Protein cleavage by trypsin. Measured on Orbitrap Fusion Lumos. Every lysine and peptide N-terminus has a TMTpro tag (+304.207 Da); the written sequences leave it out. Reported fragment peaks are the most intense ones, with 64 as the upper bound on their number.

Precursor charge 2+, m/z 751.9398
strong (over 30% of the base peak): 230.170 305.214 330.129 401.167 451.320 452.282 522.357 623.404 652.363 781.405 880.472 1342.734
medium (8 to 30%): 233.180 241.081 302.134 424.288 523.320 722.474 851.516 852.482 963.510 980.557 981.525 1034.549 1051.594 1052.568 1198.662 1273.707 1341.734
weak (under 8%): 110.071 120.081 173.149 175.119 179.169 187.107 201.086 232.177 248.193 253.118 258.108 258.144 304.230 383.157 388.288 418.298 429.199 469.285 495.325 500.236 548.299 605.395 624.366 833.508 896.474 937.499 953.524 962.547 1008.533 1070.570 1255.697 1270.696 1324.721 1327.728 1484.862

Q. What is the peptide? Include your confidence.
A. FAEEVTAK (secure)

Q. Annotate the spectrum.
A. 120.081: F immonium, 201.086: int AE, 305.214: cleaved tag, 330.129: int AEE, 424.288: a1, 429.199: int AEEV, 451.320: y1, 452.282: b1, 495.325: a2, 522.357: y2, 523.320: b2, 605.395: y3-H2O, 623.404: y3, 624.366: a3, 652.363: b3, 722.474: y4, 781.405: b4, 833.508: y5-H2O, 851.516: y5, 852.482: a5, 880.472: b5, 953.524: a6, 962.547: y6-H2O, 963.510: b6-H2O, 980.557: y6, 981.525: b6, 1034.549: b7-H2O, 1051.594: y7

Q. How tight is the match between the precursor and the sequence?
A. The m/z calculates to 751.9391, so the error is +0.9 ppm.

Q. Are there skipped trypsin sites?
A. The peptide contains none.